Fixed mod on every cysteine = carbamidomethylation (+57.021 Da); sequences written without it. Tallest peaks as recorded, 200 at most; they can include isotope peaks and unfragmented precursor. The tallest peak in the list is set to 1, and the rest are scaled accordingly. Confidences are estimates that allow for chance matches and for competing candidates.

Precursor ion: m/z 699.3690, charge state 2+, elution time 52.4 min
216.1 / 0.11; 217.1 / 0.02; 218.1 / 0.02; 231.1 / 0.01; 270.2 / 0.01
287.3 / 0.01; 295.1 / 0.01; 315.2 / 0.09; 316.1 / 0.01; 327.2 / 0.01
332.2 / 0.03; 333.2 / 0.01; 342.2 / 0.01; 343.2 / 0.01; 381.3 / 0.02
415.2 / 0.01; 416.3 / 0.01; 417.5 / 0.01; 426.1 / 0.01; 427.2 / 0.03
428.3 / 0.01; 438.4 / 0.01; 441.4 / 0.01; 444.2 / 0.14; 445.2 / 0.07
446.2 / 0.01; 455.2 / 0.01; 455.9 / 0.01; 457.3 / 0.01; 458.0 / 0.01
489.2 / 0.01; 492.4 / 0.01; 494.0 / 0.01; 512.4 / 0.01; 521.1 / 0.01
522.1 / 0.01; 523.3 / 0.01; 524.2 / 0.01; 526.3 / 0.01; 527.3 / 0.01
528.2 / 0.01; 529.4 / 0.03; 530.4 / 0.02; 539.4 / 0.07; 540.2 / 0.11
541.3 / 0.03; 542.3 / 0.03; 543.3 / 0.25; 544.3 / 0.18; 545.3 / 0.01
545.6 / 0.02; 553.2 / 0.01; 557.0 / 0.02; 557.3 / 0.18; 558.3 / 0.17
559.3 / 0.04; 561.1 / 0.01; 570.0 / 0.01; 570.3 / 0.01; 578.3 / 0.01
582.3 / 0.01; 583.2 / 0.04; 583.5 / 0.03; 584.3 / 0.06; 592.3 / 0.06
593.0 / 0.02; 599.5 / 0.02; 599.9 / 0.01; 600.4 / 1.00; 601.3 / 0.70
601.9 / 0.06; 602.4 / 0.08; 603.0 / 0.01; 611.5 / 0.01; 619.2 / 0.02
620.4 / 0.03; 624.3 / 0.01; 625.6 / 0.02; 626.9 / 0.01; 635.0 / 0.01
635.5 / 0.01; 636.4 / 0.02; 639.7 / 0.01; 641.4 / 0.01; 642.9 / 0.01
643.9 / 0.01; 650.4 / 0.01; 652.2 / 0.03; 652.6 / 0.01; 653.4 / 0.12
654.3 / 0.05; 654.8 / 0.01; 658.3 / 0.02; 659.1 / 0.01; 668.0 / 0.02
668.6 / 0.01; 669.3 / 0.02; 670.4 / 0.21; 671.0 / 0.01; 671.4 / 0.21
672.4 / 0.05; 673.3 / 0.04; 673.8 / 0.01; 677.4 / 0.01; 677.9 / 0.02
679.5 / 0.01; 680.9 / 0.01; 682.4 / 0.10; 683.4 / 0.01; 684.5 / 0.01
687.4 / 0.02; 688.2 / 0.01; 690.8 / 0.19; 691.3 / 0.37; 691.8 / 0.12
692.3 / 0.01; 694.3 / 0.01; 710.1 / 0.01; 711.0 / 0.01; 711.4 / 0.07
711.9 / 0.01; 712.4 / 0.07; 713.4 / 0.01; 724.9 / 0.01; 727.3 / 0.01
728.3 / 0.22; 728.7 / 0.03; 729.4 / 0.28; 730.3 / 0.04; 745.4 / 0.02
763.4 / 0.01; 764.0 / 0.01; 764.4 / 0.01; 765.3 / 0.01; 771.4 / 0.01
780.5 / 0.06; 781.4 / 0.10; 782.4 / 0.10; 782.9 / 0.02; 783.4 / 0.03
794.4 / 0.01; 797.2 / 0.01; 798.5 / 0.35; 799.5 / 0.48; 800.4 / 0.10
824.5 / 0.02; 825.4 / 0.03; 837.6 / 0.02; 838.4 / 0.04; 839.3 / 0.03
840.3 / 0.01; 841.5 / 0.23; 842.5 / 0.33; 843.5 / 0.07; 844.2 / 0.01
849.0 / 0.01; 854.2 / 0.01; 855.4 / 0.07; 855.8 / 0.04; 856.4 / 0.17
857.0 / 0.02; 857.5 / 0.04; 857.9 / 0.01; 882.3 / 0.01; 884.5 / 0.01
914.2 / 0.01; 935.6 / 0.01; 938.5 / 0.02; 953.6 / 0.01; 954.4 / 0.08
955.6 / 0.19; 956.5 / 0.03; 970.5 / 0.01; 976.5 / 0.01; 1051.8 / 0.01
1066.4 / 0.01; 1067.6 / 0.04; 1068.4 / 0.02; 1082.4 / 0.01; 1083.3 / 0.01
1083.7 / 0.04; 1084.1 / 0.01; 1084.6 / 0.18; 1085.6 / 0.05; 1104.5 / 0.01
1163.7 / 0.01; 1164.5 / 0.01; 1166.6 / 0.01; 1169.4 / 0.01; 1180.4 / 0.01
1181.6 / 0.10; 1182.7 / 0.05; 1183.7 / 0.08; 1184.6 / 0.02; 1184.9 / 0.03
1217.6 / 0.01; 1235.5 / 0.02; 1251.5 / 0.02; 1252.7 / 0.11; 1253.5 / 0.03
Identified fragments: y2 +AK (218.1), y3 +N (332.2), y5 +PN (543.3), y6 +G (600.4), y7 +Q (728.3), y8 +L (841.5), y10 +EI (1083.7), b2 +TN (216.1), b3 +V (315.2), b4 +E (444.2), b5 +I (557.3), b6 +L (670.4), b7 +Q (798.5), b8 +G (855.4), y7-NH3 (711.4), y8-NH3 (824.5), b4-NH3 (427.2), b5-H2O (539.4), b5-NH3 (540.2), b6-NH3 (653.4), b7-H2O (780.5), b7-NH3 (781.4), b8-NH3 (838.4), a5 (529.4), precursor-NH3^2 (691.3), b5-NH3 iso1 (541.3), b6-NH3 iso1 (654.3), b8-NH3 iso1 (839.3)
Ranked matches:
* TNVEILQGPNNAK, probability 99%
Mods: none | Calculated mass: 1396.7310 Da | Share of listed intensity explained: 38% | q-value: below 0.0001 | From protein: Uncharacterized protein (AB1Y20_020492, A0AB34JZH5) | Residues: 255-267 | Protein's organism: Prymnesium parvum | Order not shown by the fragments: T1-N2, P9-N10, A12-K13

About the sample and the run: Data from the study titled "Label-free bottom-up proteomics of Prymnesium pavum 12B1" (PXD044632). The material is from Prymnesium parvum. The sample: strain: 12B1; material: lyophilized cell pellet; extract: tryptic peptides (urea/SDS lysate). Proteolysis was carried out with trypsin. Fragmentation by CID; spectra measured on Orbitrap Fusion. MS2 resolution: low (0.5 m/z tolerance).